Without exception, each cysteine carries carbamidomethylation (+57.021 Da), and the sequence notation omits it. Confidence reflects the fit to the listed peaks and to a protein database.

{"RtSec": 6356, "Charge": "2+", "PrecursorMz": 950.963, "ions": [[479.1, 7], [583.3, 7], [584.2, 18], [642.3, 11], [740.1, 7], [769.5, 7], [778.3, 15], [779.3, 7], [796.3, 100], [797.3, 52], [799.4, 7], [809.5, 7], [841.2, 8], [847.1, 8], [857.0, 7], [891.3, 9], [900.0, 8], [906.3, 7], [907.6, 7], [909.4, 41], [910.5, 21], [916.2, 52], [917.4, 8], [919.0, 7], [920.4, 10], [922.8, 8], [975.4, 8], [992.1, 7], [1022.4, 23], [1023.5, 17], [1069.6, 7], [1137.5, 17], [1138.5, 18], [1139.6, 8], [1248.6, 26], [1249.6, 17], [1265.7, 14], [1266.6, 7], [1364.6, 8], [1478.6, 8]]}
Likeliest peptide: STSFNVQDLLPDHEYK[+8.0142] 0.99
Formula: C78[13C]6H125N19[15N]2O29
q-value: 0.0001
Source protein: Myosin light chain kinase, smooth muscle (MYLK, Q15746)
Residues: 1386-1401
Observed mass: 1899.911 Da
Order not shown by the fragments: S3-F4, P11-D12, H13-K16
Fragment ions: y4+ = 584.2 | y12++ = 740.1 | y6-H2O+ = 778.3 | y6+ = 796.3 | y6+ M+1 = 797.3 | y14++ = 857.0 | y7-H2O+ = 891.3 | y15++ = 907.6 | y7+ = 909.4 | y7+ M+1 = 910.5 | b9-NH3+ = 975.4 | y8+ = 1022.4 | y8+ M+1 = 1023.5 | y9+ = 1137.5 | y10-NH3+ = 1248.6 | y10-NH3+ M+1 = 1249.6 | y10+ = 1265.7 | y10+ M+1 = 1266.6 | y11+ = 1364.6 | y12+ = 1478.6

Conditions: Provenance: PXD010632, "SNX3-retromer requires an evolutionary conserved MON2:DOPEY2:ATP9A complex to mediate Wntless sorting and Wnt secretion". The sample was obtained from Homo sapiens. Conditions of this sample: strain: RPE-1; material: cell lysate; extract: GFP nanotrap immunoprecipitation; silac channels: GFP (light), GFP-SNX3 (medium), GFP-SNX12 (heavy). The protease here was trypsin. Instrument used: LTQ Orbitrap Velos. Fragmentation used: CID. The fragment scans are low resolution (about ±0.5 m/z).